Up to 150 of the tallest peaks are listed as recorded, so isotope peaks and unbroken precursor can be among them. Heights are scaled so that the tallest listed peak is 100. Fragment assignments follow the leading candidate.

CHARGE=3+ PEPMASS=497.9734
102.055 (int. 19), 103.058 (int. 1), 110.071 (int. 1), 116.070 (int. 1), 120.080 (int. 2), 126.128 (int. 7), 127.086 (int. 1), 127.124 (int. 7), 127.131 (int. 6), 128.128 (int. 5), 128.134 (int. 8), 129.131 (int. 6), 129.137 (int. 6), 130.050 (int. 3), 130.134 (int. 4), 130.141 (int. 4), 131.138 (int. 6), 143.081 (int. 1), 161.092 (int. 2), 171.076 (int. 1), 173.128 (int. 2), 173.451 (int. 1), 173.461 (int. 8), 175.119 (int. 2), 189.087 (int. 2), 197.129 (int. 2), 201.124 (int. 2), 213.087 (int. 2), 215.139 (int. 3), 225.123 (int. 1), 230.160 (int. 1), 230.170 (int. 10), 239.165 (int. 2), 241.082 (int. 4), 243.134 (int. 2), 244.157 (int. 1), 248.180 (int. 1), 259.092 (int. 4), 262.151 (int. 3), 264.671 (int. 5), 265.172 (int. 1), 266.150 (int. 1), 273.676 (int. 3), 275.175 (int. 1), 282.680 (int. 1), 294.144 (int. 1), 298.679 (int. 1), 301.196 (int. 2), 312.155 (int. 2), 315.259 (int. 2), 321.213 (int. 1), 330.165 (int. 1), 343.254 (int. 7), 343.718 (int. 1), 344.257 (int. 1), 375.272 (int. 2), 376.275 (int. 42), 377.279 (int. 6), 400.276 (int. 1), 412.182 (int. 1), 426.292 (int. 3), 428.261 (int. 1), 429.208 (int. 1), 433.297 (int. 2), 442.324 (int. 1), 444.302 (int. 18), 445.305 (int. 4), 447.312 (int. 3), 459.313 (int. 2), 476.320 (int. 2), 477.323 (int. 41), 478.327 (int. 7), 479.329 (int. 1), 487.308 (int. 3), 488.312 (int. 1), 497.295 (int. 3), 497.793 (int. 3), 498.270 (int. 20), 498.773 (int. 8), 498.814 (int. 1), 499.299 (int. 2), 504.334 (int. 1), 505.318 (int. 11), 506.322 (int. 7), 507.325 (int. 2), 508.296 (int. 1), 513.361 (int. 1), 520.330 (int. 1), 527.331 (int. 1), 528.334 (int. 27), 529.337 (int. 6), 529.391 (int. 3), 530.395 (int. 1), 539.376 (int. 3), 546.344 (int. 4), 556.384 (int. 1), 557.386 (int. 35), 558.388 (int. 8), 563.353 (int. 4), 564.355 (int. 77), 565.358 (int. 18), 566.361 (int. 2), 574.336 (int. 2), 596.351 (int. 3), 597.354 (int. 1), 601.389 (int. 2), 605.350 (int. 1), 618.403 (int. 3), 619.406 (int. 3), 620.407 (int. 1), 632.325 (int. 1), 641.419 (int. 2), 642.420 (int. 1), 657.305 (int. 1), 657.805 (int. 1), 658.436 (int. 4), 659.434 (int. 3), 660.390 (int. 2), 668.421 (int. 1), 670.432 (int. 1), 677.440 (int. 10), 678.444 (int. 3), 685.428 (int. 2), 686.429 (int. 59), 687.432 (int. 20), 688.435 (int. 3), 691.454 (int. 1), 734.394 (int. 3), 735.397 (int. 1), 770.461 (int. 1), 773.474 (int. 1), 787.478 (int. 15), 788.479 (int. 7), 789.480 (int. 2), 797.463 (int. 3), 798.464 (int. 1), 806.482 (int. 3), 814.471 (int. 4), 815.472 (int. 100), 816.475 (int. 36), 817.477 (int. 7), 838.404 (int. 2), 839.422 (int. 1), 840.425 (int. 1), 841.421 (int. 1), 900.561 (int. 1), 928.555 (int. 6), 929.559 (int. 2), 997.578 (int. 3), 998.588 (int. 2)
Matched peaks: y1 +K[TMT6plex] at 376.275, y2 +T at 477.323, y2(2+) at 239.165, y3 +S at 564.355, y3(2+) at 282.680, y4 +L at 677.440, y5 +E at 806.482, b1 +[TMT6plex]-L at 343.254, b2 +T at 444.302, b3 +L at 557.386, b4 +E at 686.429, b5 +E at 815.472, b6 +L at 928.555, y2-H2O at 459.313, y2-H2O(2+) at 230.160, y3-H2O at 546.344, y3-H2O(2+) at 273.676, b2-H2O at 426.292, b3-H2O at 539.376, b4-H2O at 668.421, b5-H2O at 797.463, b7-H2O at 997.578, a1 at 315.259, a3 at 529.391, a4 at 658.436, a5 at 787.478, a6 at 900.561, internal-ST-CO at 161.092, internal-ST-H2O at 171.076, internal-LS-CO at 173.128, internal-ST at 189.087, internal-TL-H2O at 197.129, internal-LS at 201.124, internal-TL at 215.139, internal-LE-H2O at 225.123, internal-EE-H2O at 241.082, internal-LE at 243.134, internal-EE at 259.092, internal-ELS-H2O at 312.155, internal-ELS at 330.165, imm. E at 102.055, whole tag at 230.170, tag reporter at 126.128, tag reporter at 127.124, tag reporter at 127.131, tag reporter at 128.128, tag reporter at 128.134, tag reporter at 129.131, tag reporter at 129.137, tag reporter at 130.134, tag reporter at 130.141, tag reporter at 131.138, imm. E isotope at 103.058, b1 isotope at 344.257, y1 isotope at 377.279, b2 isotope at 445.305, y2 isotope at 478.327, y2 2nd isotope at 479.329, a3 isotope at 530.395, b3 isotope at 558.388, y3 isotope at 565.358, y3 2nd isotope at 566.361, a4 isotope at 659.434, y4 isotope at 678.444, b4 isotope at 687.432, b4 2nd isotope at 688.435, a5 isotope at 788.479, a5 2nd isotope at 789.480, b5-H2O isotope at 798.464, b5 isotope at 816.475, b5 2nd isotope at 817.477, b6 isotope at 929.559, b7-H2O isotope at 998.588
First choice: [TMT6plex]-LTLEELSTK[TMT6plex]
Chance of being right: 0.99
Formula: C61[13C]8H120N12[15N]2O21; Mass error: +1.5 ppm; Matched intensity: 78%; Bond coverage: 8 of 8; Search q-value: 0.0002; Taxon: Homo sapiens; Neutral mass: 1490.898 Da

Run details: The sample is from Homo sapiens. Recorded for this sample: material: sperm from semen; clinical group: normal. Digestion: trypsin. Mass spectrometer: Orbitrap Fusion. Fragmentation method: HCD.